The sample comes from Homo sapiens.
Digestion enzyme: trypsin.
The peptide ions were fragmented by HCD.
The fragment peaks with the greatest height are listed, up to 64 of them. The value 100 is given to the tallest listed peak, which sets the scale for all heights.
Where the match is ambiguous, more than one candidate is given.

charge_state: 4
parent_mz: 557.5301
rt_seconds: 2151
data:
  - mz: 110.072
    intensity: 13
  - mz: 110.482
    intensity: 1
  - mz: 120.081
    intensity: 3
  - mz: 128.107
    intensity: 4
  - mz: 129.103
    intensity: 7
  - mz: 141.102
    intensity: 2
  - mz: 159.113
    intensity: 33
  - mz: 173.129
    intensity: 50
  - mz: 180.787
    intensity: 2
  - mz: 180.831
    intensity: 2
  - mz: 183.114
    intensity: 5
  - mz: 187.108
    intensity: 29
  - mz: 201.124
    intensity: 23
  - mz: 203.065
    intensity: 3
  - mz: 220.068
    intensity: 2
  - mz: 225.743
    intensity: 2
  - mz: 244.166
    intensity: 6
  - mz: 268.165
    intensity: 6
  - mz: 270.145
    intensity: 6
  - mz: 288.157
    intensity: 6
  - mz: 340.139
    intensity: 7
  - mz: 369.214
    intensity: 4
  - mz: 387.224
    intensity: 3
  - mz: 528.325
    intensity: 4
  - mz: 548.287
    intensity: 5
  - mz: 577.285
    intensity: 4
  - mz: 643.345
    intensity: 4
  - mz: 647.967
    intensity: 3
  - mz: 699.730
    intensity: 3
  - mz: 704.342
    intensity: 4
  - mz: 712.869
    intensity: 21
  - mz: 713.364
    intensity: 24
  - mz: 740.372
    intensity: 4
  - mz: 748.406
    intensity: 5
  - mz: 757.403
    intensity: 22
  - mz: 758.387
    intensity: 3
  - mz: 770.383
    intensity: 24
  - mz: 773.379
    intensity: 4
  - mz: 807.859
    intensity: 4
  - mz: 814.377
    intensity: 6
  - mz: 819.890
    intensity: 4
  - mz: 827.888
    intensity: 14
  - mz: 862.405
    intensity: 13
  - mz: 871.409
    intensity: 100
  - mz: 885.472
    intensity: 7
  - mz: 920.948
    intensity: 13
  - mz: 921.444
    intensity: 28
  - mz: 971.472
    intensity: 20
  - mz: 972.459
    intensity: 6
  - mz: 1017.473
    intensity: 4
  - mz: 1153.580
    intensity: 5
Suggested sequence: VSVTVSDDGTLHMHFSRNPK (firm)
Elemental formula: C95H151N29O31S; Calculated monoisotopic mass: 2226.0852 Da; Mass error: +2.8 ppm; Bonds covered: 11 of 19; Protein's organism: Homo sapiens; Neutral mass: 2226.091 Da; Order not shown by the fragments: V1-S2, G9-L11, H12-M13, F15-N18, P19-K20
Peak labels: 244.166 [y2]; 748.406 [y6]; 885.472 [y7]; 1153.580 [y9]; 577.285 [y9++]; 712.869 [y12++]; 770.383 [y13++]; 827.888 [y14++]; 871.409 [y15++]; 920.948 [y16++]; 971.472 [y17++]; 647.967 [y17+++]; 187.108 [b2]; 387.224 [b4]; 129.103 [y1-H2O]; 704.342 [y12-NH3++]; 862.405 [y15-H2O++]; 268.165 [b3-H2O]; 369.214 [b4-H2O]; 159.113 [a2]; 173.129 [int. VT-CO]; 183.114 [int. VT-H2O]; 201.124 [int. VT]; 203.065 [int. SD]; 270.145 [int. SVT-H2O]; 288.157 [int. SVT]; 110.072 [H immonium]; 120.081 [F immonium]; 713.364 [y12++ isotope]; 921.444 [y16++ isotope]